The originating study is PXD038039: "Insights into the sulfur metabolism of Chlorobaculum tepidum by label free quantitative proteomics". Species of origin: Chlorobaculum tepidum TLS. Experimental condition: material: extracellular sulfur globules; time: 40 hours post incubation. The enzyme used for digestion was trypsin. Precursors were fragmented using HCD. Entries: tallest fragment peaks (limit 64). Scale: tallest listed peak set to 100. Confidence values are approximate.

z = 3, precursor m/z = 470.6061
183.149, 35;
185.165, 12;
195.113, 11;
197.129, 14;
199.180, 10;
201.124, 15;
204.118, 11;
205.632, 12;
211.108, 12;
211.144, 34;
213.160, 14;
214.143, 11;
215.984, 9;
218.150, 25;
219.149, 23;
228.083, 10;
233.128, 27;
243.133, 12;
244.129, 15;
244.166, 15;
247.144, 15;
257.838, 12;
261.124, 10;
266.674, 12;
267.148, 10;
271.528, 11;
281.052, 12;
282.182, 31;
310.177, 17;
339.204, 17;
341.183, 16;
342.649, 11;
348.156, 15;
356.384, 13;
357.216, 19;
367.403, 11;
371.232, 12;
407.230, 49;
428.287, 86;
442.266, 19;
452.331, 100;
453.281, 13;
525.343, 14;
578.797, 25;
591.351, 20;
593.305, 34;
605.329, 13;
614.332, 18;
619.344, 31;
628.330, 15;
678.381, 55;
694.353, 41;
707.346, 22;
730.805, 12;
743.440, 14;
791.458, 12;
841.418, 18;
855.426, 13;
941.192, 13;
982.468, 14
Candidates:
1. DKLVYISYPLAK (0.99)
Mods: none
Molecular formula: C68H108N14O18
Mass error: -0.1 ppm
Assignments: 201.12 = y2-NH3+, 218.15 = y2+, 244.13 = b2+, 282.18 = internal-PLA, 310.18 = b5++, 339.20 = b3-H2O+, 348.16 = internal-SYP, 357.22 = b3+, 428.29 = y4+, 591.35 = y5+, 619.34 = b5+, 678.38 = y6+, 791.46 = y7+